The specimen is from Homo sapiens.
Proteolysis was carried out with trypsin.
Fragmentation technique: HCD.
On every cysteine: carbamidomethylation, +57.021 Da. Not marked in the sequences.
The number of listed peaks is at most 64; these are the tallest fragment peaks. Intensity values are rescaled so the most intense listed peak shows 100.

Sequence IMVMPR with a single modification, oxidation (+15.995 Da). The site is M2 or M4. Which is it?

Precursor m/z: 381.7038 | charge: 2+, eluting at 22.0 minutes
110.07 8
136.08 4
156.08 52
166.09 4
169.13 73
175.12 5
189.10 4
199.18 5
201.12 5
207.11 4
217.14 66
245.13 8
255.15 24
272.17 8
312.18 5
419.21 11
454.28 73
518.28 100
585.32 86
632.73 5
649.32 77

The modification is assigned to M4: IMVM[+15.9949]PR. The assignment to M4 agrees with b2 at 245.13, y3 at 419.21 and y4 at 518.28, while the assignment to M2 does not.

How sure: 0.99
Labelled peaks:
| m/z | ion |
|---|---|
| 175.12 | y1 |
| 217.14 | a2 |
| 245.13 | b2 |
| 255.15 | y2-NH3 |
| 272.17 | y2 |
| 419.21 | y3 |
| 454.28 | y4-CH4SO |
| 518.28 | y4 |
| 585.32 | y5-CH4SO |
| 649.32 | y5 |